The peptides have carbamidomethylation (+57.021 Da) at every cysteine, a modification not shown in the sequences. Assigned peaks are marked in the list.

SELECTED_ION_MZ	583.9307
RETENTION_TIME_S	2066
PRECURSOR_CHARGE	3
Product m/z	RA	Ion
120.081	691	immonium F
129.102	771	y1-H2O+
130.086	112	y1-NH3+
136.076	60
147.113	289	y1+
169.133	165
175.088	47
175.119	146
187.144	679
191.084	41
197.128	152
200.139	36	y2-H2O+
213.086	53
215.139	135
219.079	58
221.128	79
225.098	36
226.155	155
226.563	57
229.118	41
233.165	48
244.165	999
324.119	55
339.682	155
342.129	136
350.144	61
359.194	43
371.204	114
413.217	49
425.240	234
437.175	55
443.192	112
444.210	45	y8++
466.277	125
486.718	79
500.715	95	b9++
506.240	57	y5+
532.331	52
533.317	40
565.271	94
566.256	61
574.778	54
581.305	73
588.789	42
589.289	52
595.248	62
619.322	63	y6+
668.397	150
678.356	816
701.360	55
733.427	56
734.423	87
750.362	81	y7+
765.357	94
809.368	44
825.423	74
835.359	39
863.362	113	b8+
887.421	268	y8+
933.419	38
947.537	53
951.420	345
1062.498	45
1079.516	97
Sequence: SGNDDRAFHMICAGAK (90%)
Mods: only the fixed ones; Formula: C71H112N24O24S2; Calculated mass: 1748.7723 Da; Precursor error: -1.1 ppm; Bonds covered: 5 of 15; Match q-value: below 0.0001; Protein: 4-hydroxy-tetrahydrodipicolinate synthase (dapA, H9UAA9); Location: 195-210; Protein's organism: Fervidobacterium pennivorans; Observed mass: 1748.770 Da; Cleavage: one end was not made by the enzyme; Residues whose order the peaks leave open: S1-F8, C12-A15

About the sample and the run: The biological source of the sample is Fervidobacterium pennivorans DSM 9078. The sample: strain: DSM 9078; genome: CP003260. Enzyme used for proteolysis: trypsin. The mass spectrometer was Orbitrap Exploris 480.